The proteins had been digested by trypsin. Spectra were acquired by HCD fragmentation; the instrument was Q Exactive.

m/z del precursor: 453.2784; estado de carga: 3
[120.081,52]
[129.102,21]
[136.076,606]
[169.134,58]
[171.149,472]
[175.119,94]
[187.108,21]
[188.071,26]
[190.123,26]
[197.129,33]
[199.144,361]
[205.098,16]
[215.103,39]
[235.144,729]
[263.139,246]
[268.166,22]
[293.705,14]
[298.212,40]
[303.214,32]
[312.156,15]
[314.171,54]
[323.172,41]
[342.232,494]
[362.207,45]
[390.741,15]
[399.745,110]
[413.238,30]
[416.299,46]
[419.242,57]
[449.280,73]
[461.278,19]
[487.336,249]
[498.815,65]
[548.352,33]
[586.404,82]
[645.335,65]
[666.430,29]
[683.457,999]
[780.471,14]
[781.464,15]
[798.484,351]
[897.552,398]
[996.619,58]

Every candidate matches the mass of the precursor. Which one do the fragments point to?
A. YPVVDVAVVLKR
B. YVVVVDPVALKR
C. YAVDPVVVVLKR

YVVVVDPVALKR, option B. Matched ions (b and y): 3 for A, 18 for B and 4 for C.

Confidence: 99%
Fragment annotation: 175.119: y1; 303.214: y2; 416.299: y3; 487.336: y4; 586.404: y5; 293.705: y5²⁺; 683.457: y6; 342.232: y6²⁺; 798.484: y7; 399.745: y7²⁺; 897.552: y8; 449.280: y8²⁺; 996.619: y9; 498.815: y9²⁺; 548.352: y10²⁺; 263.139: b2; 362.207: b3; 461.278: b4; 666.430: y6-NH3; 780.471: y7-H2O; 781.464: y7-NH3; 390.741: y7-H2O²⁺; 235.144: a2; 169.134: internal PV-CO; 171.149: internal VV-CO; 187.108: internal VD-CO; 197.129: internal PV; 199.144: internal VV; 215.103: internal VD; 268.166: internal PVA; 298.212: internal VVV; 312.156: internal VDP; 314.171: internal VVD; 413.238: internal VVVD; 136.076: imm Y